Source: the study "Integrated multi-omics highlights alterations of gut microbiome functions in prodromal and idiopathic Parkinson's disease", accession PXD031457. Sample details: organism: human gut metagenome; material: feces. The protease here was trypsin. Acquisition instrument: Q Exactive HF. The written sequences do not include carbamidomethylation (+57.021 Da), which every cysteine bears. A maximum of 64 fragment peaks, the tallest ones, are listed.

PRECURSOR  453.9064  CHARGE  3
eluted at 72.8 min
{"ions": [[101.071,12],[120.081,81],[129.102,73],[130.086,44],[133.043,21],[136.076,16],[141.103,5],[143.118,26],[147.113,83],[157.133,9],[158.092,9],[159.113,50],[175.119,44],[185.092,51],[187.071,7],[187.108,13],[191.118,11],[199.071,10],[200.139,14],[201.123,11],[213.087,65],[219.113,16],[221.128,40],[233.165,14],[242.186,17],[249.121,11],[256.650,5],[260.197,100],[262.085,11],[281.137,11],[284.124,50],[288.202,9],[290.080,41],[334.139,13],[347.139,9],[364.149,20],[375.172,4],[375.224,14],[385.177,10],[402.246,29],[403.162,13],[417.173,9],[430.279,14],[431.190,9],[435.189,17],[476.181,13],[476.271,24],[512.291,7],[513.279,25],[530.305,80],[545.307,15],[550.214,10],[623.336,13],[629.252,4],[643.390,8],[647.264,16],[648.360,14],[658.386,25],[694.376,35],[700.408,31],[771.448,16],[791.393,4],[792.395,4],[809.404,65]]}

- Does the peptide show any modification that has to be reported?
  No, there is none to report.

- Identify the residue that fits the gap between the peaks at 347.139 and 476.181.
  Observed 129.042, residue mass 129.043, matched to glutamate (E).

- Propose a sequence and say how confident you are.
  SVCEIAGIQNIR (confidence 0.99)

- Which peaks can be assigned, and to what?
  530.305  y4
159.113  a2
175.119  y1
700.408  y6
402.246  y3
513.279  y4-NH3
133.043  imm C(cam)
771.448  y7
403.162  CEI internal
187.108  b2
476.181  b4
101.071  imm Q
347.139  b3
158.092  y1-NH3
288.202  y2
643.390  y5
512.291  y4-H2O

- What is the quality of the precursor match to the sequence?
  Calc. m/z 453.9065, error -0.2 ppm.

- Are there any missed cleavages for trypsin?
  None were missed.